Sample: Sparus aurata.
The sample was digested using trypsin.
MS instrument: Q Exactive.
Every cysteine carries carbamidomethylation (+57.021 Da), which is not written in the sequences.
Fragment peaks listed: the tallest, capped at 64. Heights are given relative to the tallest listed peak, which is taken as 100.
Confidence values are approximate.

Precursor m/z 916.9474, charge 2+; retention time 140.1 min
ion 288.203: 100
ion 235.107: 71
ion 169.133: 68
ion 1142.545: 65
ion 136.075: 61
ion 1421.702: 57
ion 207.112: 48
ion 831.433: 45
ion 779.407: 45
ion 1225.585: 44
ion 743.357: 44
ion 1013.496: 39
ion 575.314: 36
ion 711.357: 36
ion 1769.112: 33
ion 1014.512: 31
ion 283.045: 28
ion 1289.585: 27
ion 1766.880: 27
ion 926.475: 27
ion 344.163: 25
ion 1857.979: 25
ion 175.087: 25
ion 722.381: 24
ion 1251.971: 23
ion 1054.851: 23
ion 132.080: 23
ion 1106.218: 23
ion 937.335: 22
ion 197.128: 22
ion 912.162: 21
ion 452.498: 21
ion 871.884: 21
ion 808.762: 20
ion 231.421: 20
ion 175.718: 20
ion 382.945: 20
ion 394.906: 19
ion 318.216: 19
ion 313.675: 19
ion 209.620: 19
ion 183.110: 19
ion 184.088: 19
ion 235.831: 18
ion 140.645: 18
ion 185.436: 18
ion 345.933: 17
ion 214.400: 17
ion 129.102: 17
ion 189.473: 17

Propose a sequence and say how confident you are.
{"AYLPVM(ox)ESFGFTADLR": "99%"}

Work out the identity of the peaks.
* 288.20 = y2 +LR
* 575.31 = y5 +TAD
* 722.38 = y6 +F
* 779.41 = y7 +G
* 926.48 = y8 +F
* 1013.50 = y9 +S
* 1142.55 = y10 +E
* 1289.59 = y11 +M(ox)
* 743.36 = y13 2+ +PV
* 235.11 = b2 +AY
* 1225.59 = y11-CH4SO
* 1421.70 = y13-CH4SO
* 711.36 = y13-CH4SO 2+
* 207.11 = a2
* 344.16 = internal PVM(ox)
* 136.08 = immonium Y

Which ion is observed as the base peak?
At m/z 288.203 the ion is y2, which denotes the last 2 residues (LR), charge 1+.

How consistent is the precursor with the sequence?
That is an error of -0.7 ppm, since the calculated m/z is 916.9480.